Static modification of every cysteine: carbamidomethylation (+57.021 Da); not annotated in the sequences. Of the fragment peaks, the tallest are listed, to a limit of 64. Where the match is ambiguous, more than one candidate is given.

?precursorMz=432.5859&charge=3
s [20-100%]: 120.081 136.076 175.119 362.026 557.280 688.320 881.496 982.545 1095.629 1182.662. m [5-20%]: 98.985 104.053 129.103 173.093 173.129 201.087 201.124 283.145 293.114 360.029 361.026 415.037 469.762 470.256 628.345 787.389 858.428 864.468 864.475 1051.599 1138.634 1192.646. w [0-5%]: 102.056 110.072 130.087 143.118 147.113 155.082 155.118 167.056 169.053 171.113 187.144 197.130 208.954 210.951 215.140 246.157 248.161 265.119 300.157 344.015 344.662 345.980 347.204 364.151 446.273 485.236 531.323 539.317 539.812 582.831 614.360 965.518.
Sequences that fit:
#1 LSITPRPQVER: 0.99
Modified residues: none; Elemental formula: C56H98N18O17; Theoretical neutral mass: 1294.7357 Da; Error: +0.1 ppm; Explained intensity: 45%; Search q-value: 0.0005; Protein match: dCTP deaminase (dcd, A0A7H8UF31); Taxon: Enterobacter cloacae; Precursor neutral mass: 1294.736 Da; Stretches of unproven order: P5-R6, P7-E10
Ion assignments: 102.06 is imm E | 173.13 is a2 | 175.12 is y1 | 187.14 is int. IT-CO | 197.13 is int. IT-H2O | 201.12 is b2 | 215.14 is int. IT | 539.32 is y9-H2O^2 | 582.83 is y10-H2O^2 | 628.35 is y5 | 864.47 is y7-NH3 | 881.50 is y7 | 965.52 is y8-NH3 | 982.55 is y8 | 1095.63 is y9 | 1182.66 is y10

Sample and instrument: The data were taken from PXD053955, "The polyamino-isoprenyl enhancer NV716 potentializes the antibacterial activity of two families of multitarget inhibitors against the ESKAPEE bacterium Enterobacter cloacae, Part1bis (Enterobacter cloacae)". Sample species: Enterobacter cloacae. Experimental condition: strain: ATCC 23355; material: cell lysate; extract: streptavidin enrichment of click-labelled proteins. Digestion enzyme: trypsin. Measured on Q Exactive Plus. Note that fragments of known charge are reported as if singly charged.